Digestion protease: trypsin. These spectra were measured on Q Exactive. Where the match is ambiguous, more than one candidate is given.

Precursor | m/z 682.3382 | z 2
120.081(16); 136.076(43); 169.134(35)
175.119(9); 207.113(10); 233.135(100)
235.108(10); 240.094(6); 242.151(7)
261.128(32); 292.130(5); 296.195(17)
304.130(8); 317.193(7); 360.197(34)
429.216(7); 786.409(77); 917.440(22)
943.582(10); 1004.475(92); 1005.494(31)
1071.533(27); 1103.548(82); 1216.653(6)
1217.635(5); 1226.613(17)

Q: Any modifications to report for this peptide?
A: Yes. Modification(s): oxidation on M1.

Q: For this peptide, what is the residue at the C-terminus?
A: Residue: arginine (R).

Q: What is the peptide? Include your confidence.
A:
1. M[+15.9949]IVSMPWWAAR (confident)

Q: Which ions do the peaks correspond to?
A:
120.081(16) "?"; 136.076(43) "?"; 169.134(35) "?"
175.119(9) "y1"; 207.113(10) "?"; 233.135(100) "a2"
235.108(10) "?"; 240.094(6) "?"; 242.151(7) "?"
261.128(32) "b2"; 292.130(5) "?"; 296.195(17) "b3-CH4SO"
304.130(8) "?"; 317.193(7) "y3"; 360.197(34) "b3"
429.216(7) "b4-H2O"; 786.409(77) "y6"; 917.440(22) "y7"
943.582(10) "?"; 1004.475(92) "y8"; 1005.494(31) "?"
1071.533(27) "?"; 1103.548(82) "y9"; 1216.653(6) "y10"
1217.635(5) "?"; 1226.613(17) "?"